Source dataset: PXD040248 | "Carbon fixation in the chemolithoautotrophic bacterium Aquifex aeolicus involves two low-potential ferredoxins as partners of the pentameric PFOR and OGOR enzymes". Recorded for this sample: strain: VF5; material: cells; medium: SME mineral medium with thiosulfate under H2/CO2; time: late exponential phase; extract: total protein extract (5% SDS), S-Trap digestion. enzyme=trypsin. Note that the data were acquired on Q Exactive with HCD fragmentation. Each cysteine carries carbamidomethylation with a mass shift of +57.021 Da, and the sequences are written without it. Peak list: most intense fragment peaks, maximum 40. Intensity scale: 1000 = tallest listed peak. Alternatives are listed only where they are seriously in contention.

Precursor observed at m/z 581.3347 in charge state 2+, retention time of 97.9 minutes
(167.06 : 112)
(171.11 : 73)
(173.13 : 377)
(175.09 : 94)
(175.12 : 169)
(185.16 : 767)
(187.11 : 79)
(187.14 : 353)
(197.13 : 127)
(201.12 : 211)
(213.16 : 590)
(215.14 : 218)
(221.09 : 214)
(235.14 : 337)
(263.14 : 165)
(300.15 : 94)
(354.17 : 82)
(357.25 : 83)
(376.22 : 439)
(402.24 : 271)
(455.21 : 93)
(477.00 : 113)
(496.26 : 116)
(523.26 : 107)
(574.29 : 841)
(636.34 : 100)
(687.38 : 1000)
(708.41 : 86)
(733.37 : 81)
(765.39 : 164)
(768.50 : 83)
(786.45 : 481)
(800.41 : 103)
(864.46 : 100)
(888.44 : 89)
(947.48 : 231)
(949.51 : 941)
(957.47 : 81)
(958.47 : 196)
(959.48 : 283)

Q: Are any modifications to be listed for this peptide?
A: Negative.

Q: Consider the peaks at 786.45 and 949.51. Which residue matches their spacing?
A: The peaks are 163.06 apart, matching tyrosine (Y) with residue mass 163.06.

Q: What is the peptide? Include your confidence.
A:
1. VIYVIGDVAGR, very strong, 99%

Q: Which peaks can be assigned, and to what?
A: 687.38 y7, 949.51 y9, 574.29 y6, 185.16 a2, 213.16 b2, 786.45 y8, 376.22 b3, 235.14 int YV-28, 402.24 y4, 175.12 y1, 263.14 int YV, 171.11 int IG

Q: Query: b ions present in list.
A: b2 and b3.

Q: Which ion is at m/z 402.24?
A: Peak m/z 402.24 -> y4: the last 4 residues (VAGR), charge 1+.

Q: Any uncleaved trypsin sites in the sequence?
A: No site was missed.